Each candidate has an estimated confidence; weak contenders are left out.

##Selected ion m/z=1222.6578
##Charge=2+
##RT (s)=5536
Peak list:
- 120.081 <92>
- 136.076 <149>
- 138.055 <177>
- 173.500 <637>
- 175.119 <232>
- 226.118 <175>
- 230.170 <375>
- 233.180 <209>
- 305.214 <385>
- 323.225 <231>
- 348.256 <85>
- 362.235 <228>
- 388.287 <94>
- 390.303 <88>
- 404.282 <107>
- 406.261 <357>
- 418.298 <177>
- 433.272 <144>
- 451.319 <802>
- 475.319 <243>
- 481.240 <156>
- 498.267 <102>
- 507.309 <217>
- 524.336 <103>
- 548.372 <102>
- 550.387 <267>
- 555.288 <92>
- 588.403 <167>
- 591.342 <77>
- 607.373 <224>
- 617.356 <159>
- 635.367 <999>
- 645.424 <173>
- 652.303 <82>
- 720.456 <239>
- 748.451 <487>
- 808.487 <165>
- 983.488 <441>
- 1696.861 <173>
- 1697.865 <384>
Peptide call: (+304.21)-TTQIPQFILDNSLNGPPER 0.90
Modifications: a TMTpro tag on the N-terminus
Elemental formula: C102[13C]7H175N27[15N]2O34
Theoretical neutral mass: 2443.3032 Da
Precursor mass error: -0.9 ppm
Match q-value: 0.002
Species: Rattus norvegicus
Precursor neutral mass: 2443.301 Da
Interpreted peaks: b3 = 635.367; b4 = 748.451; y9 = 983.488; whole tag = 305.214; b1 = 406.261; a4 = 720.456; y1 = 175.119; a3 = 607.373; b2 = 507.309; y15 = 1696.861; b3-H2O = 617.356; y4-NH3 = 481.240; y4 = 498.267; Imm-F = 120.081; y5 = 555.288; y6-NH3 = 652.303

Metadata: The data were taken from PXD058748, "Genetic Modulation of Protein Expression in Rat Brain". The sample originates from Rattus norvegicus. Cleavage enzyme: trypsin. Acquisition: HCD on Orbitrap Fusion.